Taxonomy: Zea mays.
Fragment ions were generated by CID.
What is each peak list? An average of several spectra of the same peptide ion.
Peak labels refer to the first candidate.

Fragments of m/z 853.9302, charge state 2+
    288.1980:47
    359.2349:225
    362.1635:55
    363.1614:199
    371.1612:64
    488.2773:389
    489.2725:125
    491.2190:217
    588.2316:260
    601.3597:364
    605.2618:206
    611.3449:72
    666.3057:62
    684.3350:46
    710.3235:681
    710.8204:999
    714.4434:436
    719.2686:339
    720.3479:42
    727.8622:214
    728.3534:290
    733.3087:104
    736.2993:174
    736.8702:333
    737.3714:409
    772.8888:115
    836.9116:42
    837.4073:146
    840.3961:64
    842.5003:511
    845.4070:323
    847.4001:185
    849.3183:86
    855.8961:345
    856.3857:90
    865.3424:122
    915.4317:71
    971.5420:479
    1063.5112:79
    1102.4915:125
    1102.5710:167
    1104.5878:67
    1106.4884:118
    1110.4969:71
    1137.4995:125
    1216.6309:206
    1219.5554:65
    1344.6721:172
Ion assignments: 288.1980 = y2; 359.2349 = y3; 488.2773 = y4; 601.3597 = y5; 714.4434 = y6; 842.5003 = y7; 971.5420 = y8; 1102.5710 = y9; 1216.6309 = y10; 1344.6721 = y11; 736.8702 = y12^2; 363.1614 = b3; 491.2190 = b4; 605.2618 = b5; 736.2993 = b6; 865.3424 = b7; 1106.4884 = b9; 1219.5554 = b10; 727.8622 = y12-H2O^2; 728.3534 = y12-NH3^2; 588.2316 = b5-NH3; 719.2686 = b6-NH3; 845.4070 = precursor-NH3^2; 371.1612 = int(QQN); 489.2725 = y4 M+1; 737.3714 = y12^2 M+1
Top hit: YAQQNMEQIIEAIR (0.99)
Modified residues: none | Calculated monoisotopic mass: 1705.8458 Da | Explained intensity: 64% | Cleavages seen: 11 of 13